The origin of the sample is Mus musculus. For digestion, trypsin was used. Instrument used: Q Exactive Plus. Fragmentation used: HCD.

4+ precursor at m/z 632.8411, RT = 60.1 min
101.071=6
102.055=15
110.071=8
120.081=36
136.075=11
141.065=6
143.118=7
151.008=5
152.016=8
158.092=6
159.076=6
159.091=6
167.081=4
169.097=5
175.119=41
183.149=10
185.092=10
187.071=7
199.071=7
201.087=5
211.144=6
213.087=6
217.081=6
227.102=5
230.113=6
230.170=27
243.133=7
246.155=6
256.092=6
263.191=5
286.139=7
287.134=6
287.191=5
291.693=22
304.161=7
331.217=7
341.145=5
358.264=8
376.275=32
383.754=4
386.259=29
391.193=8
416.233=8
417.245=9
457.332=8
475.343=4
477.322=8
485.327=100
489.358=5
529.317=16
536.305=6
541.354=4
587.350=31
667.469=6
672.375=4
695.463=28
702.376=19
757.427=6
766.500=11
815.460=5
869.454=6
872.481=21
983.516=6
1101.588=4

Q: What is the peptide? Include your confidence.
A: (+229.16)-GVVPLAGTDGETTTQGLDGLLER 0.99

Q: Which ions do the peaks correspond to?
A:
101.071  Q immonium
102.055  E immonium
141.065  int. GT-H2O
158.092  y1-NH3
159.076  int. GT
175.119  y1
183.149  int. PL-CO
187.071  int. GE
199.071  int. TD-H2O
211.144  int. PL
217.081  int. TD
230.113  int. TQ
230.170  cleaved tag
243.133  int. LE
286.139  int. GLD
287.134  y2-NH3
287.191  b1
304.161  y2
358.264  a2
386.259  b2
417.245  y3
457.332  a3
485.327  b3
587.350  y5
667.469  a5
695.463  b5
702.376  y6
766.500  b6
815.460  y7
872.481  y8
983.516  y9-NH3
1101.588  y10

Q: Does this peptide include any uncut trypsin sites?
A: No, none.

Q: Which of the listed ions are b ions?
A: b1, b2, b3, b5 and b6.

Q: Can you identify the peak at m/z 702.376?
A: m/z 702.376 is due to y6, that is, the last 6 residues (DGLLER), charge 1+.

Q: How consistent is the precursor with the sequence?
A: The m/z calculates to 632.8406, so the error is +0.8 ppm.